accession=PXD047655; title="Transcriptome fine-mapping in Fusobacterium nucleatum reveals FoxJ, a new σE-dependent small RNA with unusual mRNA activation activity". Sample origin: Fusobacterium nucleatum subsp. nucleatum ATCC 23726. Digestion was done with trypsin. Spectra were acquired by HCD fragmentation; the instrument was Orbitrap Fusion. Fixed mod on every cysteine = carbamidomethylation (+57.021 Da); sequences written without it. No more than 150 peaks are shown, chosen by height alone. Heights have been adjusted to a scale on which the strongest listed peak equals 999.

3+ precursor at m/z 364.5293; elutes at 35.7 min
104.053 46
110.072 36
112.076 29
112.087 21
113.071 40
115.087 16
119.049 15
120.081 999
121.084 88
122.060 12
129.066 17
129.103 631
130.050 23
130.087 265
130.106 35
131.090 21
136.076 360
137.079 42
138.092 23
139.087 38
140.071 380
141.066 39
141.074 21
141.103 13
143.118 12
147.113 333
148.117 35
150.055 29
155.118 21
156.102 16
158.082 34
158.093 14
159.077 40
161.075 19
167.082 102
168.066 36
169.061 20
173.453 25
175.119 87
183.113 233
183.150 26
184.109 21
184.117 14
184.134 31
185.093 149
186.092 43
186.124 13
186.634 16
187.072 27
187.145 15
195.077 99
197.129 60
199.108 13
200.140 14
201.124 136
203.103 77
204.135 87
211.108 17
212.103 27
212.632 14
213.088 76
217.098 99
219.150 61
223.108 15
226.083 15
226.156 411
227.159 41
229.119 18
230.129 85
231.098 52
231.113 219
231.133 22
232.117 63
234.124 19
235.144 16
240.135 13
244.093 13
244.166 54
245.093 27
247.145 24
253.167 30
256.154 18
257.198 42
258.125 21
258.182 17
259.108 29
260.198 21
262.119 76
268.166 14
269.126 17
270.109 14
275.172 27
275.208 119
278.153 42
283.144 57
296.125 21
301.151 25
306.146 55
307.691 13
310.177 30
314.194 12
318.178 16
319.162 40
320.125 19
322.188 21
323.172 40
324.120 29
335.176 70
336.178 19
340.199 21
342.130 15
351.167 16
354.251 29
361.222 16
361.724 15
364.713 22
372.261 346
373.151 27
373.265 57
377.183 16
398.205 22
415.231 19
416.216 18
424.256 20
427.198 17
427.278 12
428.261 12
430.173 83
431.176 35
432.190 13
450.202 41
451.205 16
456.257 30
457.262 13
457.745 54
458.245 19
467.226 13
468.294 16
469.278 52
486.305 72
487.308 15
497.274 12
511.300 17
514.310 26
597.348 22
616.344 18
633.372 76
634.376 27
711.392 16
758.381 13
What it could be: {"ETEVFNPKK": "almost certain, 99%"}
Modified residues: none | Matched intensity: 40% | Observed mass: 1090.566 Da | Stretches of unproven order: E1-T2, E3-V4
Peak labels: immonium F 120.081, immonium F isotope 121.084, y1-H2O 129.103, y1-NH3 130.087, y1-H2O isotope 130.106, y1-NH3 isotope 131.090, y1 147.113, y1 isotope 148.117, y3 2+ 186.634, a2 203.103, b2-H2O 213.088, b2 231.098, y4-NH3 2+ 235.144, y2-H2O 257.198, y2-NH3 258.182, y2 275.208, int NPK 340.199, b3-H2O 342.130, y3-H2O 354.251, y3 372.261, y3 isotope 373.265, y4-H2O 468.294, y4-NH3 469.278, y4 486.305, y4 isotope 487.308, y5-NH3 616.344, y5 633.372, y5 isotope 634.376